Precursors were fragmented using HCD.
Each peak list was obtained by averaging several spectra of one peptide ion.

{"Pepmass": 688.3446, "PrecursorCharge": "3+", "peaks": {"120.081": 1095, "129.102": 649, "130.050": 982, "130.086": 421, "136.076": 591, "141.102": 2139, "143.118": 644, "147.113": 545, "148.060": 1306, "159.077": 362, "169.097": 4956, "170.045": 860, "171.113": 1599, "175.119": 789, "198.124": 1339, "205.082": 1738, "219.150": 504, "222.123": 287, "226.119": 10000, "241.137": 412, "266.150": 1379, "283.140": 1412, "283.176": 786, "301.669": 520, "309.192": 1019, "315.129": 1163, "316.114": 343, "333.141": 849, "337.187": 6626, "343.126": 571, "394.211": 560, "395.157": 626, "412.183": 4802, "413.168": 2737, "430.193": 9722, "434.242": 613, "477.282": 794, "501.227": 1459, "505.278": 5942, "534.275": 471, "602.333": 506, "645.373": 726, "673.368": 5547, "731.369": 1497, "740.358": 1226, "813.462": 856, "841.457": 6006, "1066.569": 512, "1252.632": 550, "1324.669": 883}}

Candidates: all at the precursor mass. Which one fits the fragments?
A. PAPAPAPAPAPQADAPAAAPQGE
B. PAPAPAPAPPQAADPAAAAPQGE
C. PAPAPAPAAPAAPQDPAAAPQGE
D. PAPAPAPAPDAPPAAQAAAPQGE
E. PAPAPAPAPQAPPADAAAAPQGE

PAPAPAPAPAPQADAPAAAPQGE, choice A. The counts of b and y ions that match are 16 for A, 14 for B, 14 for C, 12 for D and 13 for E.

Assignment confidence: very high, 99%
Peak annotations: y1-H2O (130.050), a2 (141.102), y1 (148.060), b2 (169.097), internal PQ-CO (198.124), y2 (205.082), internal PQ (226.119), b3 (266.150), internal PQG (283.140), a4 (309.192), y3-H2O (315.129), y3-NH3 (316.114), y3 (333.141), b4 (337.187), internal PAPQ (394.211), y4-H2O (412.183), y4-NH3 (413.168), y4 (430.193), b5 (434.242), a6 (477.282), y5 (501.227), b6 (505.278), b7 (602.333), a8 (645.373), b8 (673.368), y8 (740.358), a10 (813.462), b10 (841.457), b12 (1066.569), b14 (1252.632)